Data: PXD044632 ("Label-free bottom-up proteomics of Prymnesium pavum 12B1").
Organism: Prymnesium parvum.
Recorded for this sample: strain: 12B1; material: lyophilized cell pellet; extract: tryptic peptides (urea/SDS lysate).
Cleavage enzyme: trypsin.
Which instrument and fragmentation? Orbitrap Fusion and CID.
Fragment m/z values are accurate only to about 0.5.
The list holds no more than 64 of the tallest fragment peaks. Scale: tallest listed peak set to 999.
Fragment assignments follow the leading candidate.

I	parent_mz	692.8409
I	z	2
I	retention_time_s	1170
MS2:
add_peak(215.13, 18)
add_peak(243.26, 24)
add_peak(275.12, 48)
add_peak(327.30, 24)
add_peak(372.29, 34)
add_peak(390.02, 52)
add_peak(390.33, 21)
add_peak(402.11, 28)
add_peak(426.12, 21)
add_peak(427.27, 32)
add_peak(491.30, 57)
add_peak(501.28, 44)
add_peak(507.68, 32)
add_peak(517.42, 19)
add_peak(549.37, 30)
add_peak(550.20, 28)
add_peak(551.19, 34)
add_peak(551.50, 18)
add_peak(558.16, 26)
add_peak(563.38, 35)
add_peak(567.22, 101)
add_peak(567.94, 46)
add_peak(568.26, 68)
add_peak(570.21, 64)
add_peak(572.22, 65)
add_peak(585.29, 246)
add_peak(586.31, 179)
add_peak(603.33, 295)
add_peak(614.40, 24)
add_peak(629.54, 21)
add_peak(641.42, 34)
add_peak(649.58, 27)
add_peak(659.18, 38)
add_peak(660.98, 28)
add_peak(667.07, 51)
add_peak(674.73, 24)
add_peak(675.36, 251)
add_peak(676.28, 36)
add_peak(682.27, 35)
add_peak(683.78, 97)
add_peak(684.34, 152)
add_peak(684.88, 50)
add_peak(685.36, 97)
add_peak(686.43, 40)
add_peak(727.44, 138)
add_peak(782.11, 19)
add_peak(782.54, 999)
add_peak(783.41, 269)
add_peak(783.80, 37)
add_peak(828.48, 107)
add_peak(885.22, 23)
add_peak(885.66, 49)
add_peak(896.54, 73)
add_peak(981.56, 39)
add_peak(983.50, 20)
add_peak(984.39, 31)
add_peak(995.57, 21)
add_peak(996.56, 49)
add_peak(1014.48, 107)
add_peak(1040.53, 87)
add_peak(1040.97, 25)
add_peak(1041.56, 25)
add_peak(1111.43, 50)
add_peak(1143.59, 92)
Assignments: {"390.33": "y3", "491.30": "y4", "685.36": "y6", "782.54": "y7", "896.54": "y8", "983.50": "y9", "1040.53": "y10", "402.11": "b5", "603.33": "b7", "995.57": "b11", "372.29": "y3-18", "327.30": "b4-18", "585.29": "b7-18", "682.27": "b8-18", "683.78": "precursor-18^2", "686.43": "y6 isotope", "783.41": "y7 isotope"}
Putative IDs:
1. SASVGSNPPPTSQR (99%)
PTMs: none | Formula: C56H93N19O22 | Error: -5.1 ppm | Intensity explained: 49%